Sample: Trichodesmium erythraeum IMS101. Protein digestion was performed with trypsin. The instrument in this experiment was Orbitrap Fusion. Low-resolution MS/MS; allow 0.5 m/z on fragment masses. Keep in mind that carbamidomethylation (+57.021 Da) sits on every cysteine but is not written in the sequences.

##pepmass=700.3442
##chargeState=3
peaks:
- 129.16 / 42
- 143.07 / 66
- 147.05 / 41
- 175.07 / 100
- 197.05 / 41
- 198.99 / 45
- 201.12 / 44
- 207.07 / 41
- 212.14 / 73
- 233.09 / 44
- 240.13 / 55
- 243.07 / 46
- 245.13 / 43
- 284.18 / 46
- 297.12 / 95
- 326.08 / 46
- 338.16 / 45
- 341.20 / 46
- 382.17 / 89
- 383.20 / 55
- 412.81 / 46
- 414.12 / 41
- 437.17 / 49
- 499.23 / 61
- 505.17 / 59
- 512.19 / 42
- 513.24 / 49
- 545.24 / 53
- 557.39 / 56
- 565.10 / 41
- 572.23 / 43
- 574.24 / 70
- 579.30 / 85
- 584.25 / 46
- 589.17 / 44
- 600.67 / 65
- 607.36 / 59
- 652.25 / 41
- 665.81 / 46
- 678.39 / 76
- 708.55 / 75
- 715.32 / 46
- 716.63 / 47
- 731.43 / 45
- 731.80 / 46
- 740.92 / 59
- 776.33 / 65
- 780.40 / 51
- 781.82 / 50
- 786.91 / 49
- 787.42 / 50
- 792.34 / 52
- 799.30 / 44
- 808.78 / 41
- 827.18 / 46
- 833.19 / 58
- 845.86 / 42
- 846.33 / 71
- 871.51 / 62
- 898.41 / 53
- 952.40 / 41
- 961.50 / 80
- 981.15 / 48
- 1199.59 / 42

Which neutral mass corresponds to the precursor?
2098.011 Da, found by subtracting 1.00728 from the m/z and multiplying the difference by 3.

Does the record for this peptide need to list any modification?
Yes, the peptide has cyclisation to pyroglutamate on the N-terminus.

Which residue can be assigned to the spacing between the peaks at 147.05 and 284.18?
Observed difference: 137.13. Matching residue: histidine (H). Residue mass: 137.06.

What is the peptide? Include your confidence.
[Gln->pyro-Glu]-QQGIVEMMTHGLEQHLHK
Probability: 0.99

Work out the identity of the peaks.
- b3, 297.12
- y8, 961.50
- a2, 212.14
- y10^2, 600.67
- b2, 240.13
- y12^2, 731.80
- y11^2, 665.81
- y2, 284.18
- y10, 1199.59
- y14^2, 845.86
- y1, 147.05

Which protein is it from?
Co-chaperone DjlA N-terminal domain-containing protein (Tery_1040, Q117B2), residues 145 to 162.

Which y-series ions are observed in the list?
y1, y2, y8, y10, y11, y12 and y14.

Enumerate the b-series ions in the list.
b2 and b3.

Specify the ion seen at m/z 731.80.
For m/z 731.80, the assignment is y12^2: the last 12 residues (MMTHGLEQHLHK), charge 2+.